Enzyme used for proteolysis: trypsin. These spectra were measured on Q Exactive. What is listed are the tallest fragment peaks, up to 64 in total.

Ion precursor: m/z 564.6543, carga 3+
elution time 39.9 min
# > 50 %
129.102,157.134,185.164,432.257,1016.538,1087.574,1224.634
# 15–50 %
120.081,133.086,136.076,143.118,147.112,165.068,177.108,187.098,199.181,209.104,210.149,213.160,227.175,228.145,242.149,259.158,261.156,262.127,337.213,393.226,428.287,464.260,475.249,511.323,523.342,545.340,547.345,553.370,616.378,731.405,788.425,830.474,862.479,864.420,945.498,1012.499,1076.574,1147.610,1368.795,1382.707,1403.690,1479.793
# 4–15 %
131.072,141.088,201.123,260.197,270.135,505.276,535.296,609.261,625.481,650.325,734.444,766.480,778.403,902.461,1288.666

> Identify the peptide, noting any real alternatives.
{"VLAAIHAADVDAIGLSR": "99%"}

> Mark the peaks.
432.257 = y4 | 185.164 = a2 | 1087.574 = y11 | 1224.634 = y12 | 1016.538 = y10 | 616.378 = y6 | 731.405 = y7 | 545.340 = y5 | 213.160 = b2 | 393.226 = internal AAIH | 945.498 = y9 | 788.425 = y16-17^2 | 830.474 = y8 | 1076.574 = b11 | 1479.793 = y15 | 862.479 = b9 | 242.149 = internal AIG | 1147.610 = b12

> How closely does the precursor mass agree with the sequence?
Referenced to the computed m/z of 564.6528, the error is +2.6 ppm.

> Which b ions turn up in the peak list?
b2, b9, b11 and b12.

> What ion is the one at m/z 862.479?
Peak at m/z 862.479, assigned b9: the first 9 residues (VLAAIHAAD), charge 1+.

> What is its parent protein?
Acyl-CoA dehydrogenase family member 11 (LOC112295055, A0A2K1J1Y7, Physcomitrium patens), residues 155 to 171.